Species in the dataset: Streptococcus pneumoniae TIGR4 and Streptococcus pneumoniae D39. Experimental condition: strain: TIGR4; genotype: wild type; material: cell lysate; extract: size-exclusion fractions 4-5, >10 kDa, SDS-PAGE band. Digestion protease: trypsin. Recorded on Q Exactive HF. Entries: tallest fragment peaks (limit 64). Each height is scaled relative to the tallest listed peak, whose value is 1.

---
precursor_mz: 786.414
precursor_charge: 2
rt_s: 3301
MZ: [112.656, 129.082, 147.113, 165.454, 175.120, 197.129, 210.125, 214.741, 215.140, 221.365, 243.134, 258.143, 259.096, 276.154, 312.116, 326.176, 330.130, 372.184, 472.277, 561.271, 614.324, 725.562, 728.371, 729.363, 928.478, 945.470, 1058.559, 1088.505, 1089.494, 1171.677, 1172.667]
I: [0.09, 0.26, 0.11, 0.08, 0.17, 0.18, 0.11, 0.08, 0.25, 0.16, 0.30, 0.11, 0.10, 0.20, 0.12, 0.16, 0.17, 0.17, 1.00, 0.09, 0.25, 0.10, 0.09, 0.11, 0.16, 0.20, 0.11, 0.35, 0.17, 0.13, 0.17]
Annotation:
147.113,y1
197.129,int(VP)
215.140,a2
243.134,b2
258.143,y2-H2O
276.154,y2
312.116,int(EEA-H2O)
330.130,int(EEA)
472.277,y4
728.371,b7
928.478,y9-NH3
1058.559,y10
Leading candidate: IEEAALTGESVPVEK
Assignment confidence: 0.90
Monoisotopic mass: 1570.8090 Da